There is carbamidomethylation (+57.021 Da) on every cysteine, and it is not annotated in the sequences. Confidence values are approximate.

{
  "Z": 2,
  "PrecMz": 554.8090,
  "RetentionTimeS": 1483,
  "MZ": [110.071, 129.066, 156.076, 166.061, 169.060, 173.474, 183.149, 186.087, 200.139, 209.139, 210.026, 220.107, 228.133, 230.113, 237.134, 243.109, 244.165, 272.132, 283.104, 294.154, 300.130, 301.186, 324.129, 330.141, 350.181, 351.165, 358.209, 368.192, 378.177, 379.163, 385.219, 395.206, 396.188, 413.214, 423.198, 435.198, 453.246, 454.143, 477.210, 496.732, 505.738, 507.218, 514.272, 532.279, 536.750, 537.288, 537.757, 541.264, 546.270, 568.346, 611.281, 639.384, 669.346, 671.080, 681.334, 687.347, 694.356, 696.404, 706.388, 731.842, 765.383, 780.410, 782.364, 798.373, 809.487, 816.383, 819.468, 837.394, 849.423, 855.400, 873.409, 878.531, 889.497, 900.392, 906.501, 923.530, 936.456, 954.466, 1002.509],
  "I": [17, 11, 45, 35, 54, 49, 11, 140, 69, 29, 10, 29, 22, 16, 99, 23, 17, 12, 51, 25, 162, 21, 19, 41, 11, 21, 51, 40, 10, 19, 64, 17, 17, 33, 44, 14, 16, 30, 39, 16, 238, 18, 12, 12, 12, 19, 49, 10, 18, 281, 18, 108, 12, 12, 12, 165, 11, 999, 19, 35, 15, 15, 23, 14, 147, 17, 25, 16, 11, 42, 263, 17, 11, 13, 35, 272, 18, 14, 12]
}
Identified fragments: 129.066 int GA, 169.060 b2-NH3, 186.087 b2, 200.139 int NI-CO, 228.133 int NI, 243.109 int QN, 244.165 y2, 272.132 a3, 283.104 b3-NH3, 300.130 b3, 301.186 y3, 358.209 y4, 385.219 a4, 395.206 b4-H2O, 396.188 b4-NH3, 413.214 b4, 568.346 y6, 639.384 y7, 696.404 y8, 809.487 y9, 906.501 y10-NH3, 923.530 y10
Suggested sequence: GQNIGAPLGGPK
Probability: 99%
Modified residues: none | Formula: C48H81N15O15 | Calculated monoisotopic mass: 1107.6037 Da | Intensity explained: 58% | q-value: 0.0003 | Protein match: Transcriptional coactivator (mbf1, B6JV65) | Measured neutral mass: 1107.603 Da

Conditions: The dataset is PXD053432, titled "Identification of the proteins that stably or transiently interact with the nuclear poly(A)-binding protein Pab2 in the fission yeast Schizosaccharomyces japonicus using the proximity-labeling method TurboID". Organism of origin: Schizosaccharomyces japonicus. Sample details: material: vegetative cells; genotype: Pab2-TurboID fusion; treatment: bait: Pab2-TurboID proximity labeling; extract: streptavidin enrichment of biotinylated proteins. The protease used was trypsin. Run on Orbitrap Fusion, fragmented with HCD.